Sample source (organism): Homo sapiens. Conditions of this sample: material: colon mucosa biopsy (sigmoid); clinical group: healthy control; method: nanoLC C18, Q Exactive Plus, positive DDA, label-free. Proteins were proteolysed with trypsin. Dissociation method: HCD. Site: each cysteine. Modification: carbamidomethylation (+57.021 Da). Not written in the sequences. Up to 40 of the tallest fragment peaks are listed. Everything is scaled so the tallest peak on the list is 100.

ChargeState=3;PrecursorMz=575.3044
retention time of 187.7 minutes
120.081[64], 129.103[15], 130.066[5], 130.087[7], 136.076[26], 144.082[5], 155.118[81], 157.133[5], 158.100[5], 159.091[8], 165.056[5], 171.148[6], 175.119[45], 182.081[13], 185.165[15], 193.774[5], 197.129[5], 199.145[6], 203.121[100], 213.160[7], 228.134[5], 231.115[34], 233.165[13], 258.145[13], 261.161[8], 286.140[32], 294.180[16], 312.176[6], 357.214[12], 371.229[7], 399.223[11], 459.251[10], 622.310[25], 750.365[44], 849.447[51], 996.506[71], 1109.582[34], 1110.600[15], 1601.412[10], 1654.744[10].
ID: VMVN(+0.98)GILFVQYFHR, 0.99
Modifications: deamidation on N4
Chemical formula: C82H122N20O19S
Theoretical neutral mass: 1722.8916 Da
Error: -0.1 ppm
Share of listed intensity explained: 68%
Cleavages seen: 9 of 13
From protein: Galectin-9 (LGALS9, O00182)
Position in protein: 112-125
Organism: Homo sapiens
Annotated peaks: 175.119: y(1) +R | 312.176: y(2) +H | 459.251: y(3) +F | 622.310: y(4) +Y | 750.365: y(5) +Q | 849.447: y(6) +V | 996.506: y(7) +F | 1109.582: y(8) +L | 231.115: b(2) +VM | 203.121: a(2) | 228.134: int(VQ) | 233.165: int(LF-CO) | 261.161: int(LF) | 286.140: int(N(+0.98)GI) | 399.223: int(N(+0.98)GIL) | 120.081: imm(F) | 136.076: imm(Y)